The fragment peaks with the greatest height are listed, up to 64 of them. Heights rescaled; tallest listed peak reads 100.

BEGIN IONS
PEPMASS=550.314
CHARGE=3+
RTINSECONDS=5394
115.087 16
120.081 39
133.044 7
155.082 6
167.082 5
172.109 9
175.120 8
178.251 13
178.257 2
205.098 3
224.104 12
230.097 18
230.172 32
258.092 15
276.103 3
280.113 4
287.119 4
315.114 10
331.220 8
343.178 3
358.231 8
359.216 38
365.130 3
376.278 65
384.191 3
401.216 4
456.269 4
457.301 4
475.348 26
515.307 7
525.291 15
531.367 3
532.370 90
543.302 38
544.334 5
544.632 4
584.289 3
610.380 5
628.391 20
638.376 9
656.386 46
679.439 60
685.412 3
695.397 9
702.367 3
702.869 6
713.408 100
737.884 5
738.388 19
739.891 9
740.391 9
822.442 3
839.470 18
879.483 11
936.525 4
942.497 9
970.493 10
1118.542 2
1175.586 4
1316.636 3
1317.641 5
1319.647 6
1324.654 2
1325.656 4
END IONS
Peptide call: [+229.1629]-EPSLGPC[+57.0215]FGVK[+229.1629]
Est. probability: 99%
Calculated mass: 1647.9060 Da
Organism: Desulfitobacterium hafniense
Precursor neutral mass: 1647.920 Da
Residues the ladder does not order: none
Assignments:
713.41	b5+
532.37	y3+
376.28	y1+
679.44	y4+
656.39	b4+
120.08	imm F
543.30	b3+
359.22	b1+
230.17	intact tag
475.35	y2+
628.39	a4+
839.47	y5+
230.10	int(PC[+57.0215]-CO)
258.09	int(PC[+57.0215])
525.29	b3-H2O+
315.11	int(GPC[+57.0215])
970.49	b7+
638.38	b4-H2O+
942.50	a7+
695.40	b5-H2O+
331.22	a1+
133.04	imm C(cam)
515.31	a3+
155.08	int(GP)
456.27	b2+
544.63	precursor-NH3+++
936.53	y6+
685.41	a5+
365.13	int(C[+57.0215]FG)
205.10	int(FG)
822.44	y5-NH3+

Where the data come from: Taxon: Desulfitobacterium hafniense DCB-2. Sample conditions: strain: DCB-2; material: cells; extract: OFF-Gel peptide fraction; fraction: 08. The peptides come from proteins digested with trypsin. Recorded with HCD fragmentation (instrument: Orbitrap Fusion Lumos).